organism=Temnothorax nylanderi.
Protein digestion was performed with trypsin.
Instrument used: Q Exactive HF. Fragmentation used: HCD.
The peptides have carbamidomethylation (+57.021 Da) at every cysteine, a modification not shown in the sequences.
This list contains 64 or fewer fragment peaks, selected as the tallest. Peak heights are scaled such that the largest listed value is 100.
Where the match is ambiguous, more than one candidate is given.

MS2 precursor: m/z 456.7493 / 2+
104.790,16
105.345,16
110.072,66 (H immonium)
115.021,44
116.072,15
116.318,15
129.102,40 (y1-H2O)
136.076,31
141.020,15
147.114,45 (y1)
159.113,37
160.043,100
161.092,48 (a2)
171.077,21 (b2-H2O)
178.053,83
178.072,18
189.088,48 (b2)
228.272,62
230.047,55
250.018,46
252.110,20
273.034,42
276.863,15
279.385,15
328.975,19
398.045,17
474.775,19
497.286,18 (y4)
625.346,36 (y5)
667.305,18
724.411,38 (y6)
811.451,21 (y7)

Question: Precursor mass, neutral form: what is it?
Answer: Using (m/z − 1.00728) × 2, the mass is 911.484 Da.

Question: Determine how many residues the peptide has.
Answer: It has 8 residues.

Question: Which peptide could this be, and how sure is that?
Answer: TSVQNHVK [firm, 99%]

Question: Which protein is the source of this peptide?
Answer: thioredoxin-disulfide reductase (NADPH) (LOC112451976, A0A6J1PE95, Temnothorax curvispinosus), residues 179 to 186; the same sequence is also encoded elsewhere (other genes: 1).

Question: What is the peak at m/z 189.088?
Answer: At m/z 189.088 the ion is b2, which denotes the first 2 residues (TS), charge 1+.

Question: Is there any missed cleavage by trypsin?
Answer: None were missed.

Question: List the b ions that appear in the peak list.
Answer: b2.